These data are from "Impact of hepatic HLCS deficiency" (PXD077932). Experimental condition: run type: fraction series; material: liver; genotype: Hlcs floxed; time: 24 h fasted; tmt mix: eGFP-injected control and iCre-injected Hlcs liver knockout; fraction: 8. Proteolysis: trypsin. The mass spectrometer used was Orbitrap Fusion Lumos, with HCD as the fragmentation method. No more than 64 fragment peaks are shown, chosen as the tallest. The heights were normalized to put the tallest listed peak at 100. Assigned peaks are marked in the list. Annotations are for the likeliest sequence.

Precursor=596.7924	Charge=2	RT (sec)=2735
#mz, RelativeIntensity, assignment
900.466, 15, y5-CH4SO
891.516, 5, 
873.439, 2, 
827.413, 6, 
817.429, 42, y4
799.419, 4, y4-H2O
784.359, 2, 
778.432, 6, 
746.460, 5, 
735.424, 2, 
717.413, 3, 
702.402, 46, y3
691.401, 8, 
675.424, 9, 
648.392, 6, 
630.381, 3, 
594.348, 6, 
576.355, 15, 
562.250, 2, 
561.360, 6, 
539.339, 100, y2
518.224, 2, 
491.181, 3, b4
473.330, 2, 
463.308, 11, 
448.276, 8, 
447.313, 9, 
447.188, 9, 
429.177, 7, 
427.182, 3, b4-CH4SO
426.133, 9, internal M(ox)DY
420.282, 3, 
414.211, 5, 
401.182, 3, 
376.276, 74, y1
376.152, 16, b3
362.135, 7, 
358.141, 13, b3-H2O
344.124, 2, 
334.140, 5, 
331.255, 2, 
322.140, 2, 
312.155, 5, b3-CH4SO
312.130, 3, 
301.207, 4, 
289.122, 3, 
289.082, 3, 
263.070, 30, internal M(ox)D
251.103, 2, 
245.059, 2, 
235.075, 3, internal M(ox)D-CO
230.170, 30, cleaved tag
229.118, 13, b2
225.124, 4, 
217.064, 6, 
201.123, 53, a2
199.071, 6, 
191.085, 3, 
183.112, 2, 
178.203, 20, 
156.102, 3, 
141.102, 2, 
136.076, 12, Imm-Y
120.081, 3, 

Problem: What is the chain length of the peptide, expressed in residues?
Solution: Residues: 7.

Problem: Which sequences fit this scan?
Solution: DIM(ox)DYYK(tmt)
Est. probability: 0.98